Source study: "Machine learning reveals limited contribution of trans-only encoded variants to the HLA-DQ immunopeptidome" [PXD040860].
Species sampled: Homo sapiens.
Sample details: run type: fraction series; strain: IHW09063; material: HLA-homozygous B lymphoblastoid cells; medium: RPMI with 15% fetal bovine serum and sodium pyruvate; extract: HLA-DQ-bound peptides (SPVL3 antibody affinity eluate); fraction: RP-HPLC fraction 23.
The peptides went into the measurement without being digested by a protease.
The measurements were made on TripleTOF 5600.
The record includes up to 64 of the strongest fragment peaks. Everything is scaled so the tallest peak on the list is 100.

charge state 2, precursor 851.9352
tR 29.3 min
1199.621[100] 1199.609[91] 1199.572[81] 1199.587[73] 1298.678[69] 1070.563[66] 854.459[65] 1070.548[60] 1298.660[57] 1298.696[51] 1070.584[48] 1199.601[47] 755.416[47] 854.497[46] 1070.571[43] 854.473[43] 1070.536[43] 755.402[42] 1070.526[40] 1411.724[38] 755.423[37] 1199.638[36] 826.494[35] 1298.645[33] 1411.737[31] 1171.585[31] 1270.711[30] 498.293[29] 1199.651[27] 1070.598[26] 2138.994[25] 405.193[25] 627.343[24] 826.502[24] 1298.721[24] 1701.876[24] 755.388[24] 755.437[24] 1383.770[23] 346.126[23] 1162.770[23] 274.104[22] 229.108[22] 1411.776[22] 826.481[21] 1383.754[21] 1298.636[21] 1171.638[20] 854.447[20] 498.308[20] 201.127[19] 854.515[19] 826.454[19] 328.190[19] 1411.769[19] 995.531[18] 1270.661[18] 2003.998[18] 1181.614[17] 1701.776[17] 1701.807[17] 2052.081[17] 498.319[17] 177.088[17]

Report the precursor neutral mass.
The neutral mass is 1701.856 Da, from (m/z − 1.00728) × 2.

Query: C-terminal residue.
Residue: alanine (A).

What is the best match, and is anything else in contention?
IRLDEAGVTDEVLDSA
How sure: 0.99
Competing matches: -

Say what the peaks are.
  177.09 y2
  274.10 y3-H2O
  328.19 int. VLD
  346.13 int. TDE
  405.19 y4
  498.31 b4
  627.34 b5
  755.40 b7
  826.48 a8
  854.47 b8
  1070.55 b10
  1171.59 a11
  1199.59 b11
  1270.66 a12
  1298.66 b12
  1383.75 a13
  1411.74 b13

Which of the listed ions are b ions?
b4, b5, b7, b8, b10, b11, b12 and b13.

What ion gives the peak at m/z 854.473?
The ion observed at m/z 854.473 is b8. It represents the first 8 residues (IRLDEAGV), charge 1+.

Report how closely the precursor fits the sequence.
Since the calculated m/z is 851.9283, the error works out to +8.1 ppm.

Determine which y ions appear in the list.
y2 and y4.